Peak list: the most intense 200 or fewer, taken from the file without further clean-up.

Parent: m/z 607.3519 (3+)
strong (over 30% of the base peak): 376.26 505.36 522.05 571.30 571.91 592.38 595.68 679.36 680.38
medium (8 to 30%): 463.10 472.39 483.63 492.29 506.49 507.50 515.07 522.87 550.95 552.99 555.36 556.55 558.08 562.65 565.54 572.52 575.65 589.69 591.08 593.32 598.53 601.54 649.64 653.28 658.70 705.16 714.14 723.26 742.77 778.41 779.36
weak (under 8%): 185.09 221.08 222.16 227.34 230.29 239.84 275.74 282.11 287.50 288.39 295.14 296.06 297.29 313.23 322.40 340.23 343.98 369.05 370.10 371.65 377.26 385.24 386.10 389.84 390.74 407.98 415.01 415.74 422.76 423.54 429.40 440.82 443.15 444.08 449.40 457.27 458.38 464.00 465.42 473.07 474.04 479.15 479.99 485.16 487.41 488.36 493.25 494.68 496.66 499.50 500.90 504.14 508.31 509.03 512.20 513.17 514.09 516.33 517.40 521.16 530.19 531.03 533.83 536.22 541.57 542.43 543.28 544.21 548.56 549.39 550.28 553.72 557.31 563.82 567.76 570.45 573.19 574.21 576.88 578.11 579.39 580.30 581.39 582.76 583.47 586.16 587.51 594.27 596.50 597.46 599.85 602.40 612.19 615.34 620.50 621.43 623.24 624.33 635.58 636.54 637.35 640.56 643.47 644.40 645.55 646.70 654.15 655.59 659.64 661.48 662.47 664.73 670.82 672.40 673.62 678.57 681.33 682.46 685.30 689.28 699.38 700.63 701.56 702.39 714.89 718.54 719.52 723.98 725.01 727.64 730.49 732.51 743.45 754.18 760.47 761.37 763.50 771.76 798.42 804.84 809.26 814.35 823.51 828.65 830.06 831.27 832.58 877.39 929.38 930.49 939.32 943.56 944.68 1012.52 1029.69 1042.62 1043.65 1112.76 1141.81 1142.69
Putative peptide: LVK(tmt)EDEVVSSEK(tmt) 99%
Error: -0.3 ppm
Backbone bonds with an ion: 7 of 11
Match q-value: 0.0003
Taxon: Homo sapiens
Neutral mass: 1819.034 Da
Order not shown by the fragments: L1-K3, E4-E6
Ions assigned: [(376.26, "y1+"), (377.26, "y1+ 13C"), (472.39, "b6++"), (505.36, "y2+"), (522.05, "b7++"), (542.43, "a3+"), (570.45, "b3+"), (571.30, "b8++"), (592.38, "y3+"), (593.32, "y3+ 13C"), (601.54, "precursor-H2O+++"), (658.70, "b10++"), (679.36, "y4+"), (680.38, "y4+ 13C"), (723.26, "b11++"), (778.41, "y5+"), (943.56, "b6+"), (944.68, "b6+ 13C"), (1042.62, "b7+")]

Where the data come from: Sample source (organism): Homo sapiens. Conditions of this sample: strain: SH-SY5Y; material: cell lysate; extract: streptavidin enrichment of probe-labelled proteins. The sample was digested using trypsin. Instrument = Orbitrap Fusion Lumos; fragmentation = CID. Fragments were measured at unit resolution, so match them within 0.5 m/z.